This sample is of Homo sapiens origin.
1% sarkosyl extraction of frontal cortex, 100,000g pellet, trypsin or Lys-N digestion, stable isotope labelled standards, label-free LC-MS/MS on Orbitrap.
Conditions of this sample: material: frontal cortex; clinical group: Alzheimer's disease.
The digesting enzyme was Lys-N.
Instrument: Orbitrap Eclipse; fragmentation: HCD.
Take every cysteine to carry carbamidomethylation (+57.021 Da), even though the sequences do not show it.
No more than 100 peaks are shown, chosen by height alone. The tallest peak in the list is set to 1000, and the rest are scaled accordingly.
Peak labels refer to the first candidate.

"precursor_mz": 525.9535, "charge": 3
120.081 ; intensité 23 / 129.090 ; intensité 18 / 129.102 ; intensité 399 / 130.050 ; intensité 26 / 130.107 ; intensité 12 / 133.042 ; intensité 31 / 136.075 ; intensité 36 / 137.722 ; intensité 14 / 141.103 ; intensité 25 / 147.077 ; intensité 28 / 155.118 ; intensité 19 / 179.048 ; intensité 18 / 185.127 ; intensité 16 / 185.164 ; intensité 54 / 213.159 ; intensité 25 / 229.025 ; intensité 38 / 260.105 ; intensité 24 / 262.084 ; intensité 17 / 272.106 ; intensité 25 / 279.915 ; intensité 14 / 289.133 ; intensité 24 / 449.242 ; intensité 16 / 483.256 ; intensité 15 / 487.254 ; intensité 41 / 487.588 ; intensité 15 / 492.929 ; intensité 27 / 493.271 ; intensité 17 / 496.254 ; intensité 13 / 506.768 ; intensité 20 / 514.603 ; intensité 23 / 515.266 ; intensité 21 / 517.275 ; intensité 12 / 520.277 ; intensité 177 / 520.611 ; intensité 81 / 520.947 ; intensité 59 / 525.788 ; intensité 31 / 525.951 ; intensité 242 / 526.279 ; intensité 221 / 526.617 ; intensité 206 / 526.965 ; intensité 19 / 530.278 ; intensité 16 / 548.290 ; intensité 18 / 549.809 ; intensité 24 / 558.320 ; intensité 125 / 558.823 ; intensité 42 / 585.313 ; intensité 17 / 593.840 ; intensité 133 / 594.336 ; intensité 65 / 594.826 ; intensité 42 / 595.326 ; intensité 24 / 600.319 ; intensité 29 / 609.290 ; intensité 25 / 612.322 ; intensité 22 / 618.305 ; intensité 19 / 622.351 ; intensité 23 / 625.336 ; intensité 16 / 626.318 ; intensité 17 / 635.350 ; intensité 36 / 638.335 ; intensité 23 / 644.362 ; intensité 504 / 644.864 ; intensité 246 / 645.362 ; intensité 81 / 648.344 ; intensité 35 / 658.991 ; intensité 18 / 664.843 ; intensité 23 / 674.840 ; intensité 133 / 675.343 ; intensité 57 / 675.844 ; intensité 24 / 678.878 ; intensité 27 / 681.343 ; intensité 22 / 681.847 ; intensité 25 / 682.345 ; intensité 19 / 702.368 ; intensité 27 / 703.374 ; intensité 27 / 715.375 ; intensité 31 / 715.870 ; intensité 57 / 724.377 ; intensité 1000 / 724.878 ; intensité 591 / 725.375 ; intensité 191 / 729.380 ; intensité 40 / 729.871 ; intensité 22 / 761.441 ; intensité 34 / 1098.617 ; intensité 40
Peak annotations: 724.377: y12^2; 724.878: y12^2 iso1; 644.362: y11^2; 644.864: y11^2 iso1; 525.951: precursor^3; 725.375: y12^2 iso2; 520.277: precursor-17^3; 593.840: y10^2; 558.320: y9^2; 645.362: y11^2 iso2; 520.611: precursor-17^3 iso1; 594.336: y10^2 iso1; 520.947: precursor-17^3 iso2; 715.870: y12-17^2; 558.823: y9^2 iso1; 1098.617: y9-17; 635.350: y11-18^2; 648.344: y5; 133.042: imm C(cam); 715.375: y12-18^2; 272.106: b2-17; 213.159: y2-18; 549.809: y9-17^2; 289.133: b2; 506.768: b9-17^2; 262.084: int. CT; 530.278: y4-17; 483.256: y12^3
Candidate peptides:
* KCTAPTRITCRLV (very high)
Theoretical neutral mass: 1574.8385 Da
Intensity explained: 64%
Bond coverage: 5 of 12
Protein match: Ankyrin-3 (ANK3, Q12955)
Protein positions: 1013-1025
Neutral mass: 1574.839 Da
Residues the ladder does not order: P5-I8, T9-V13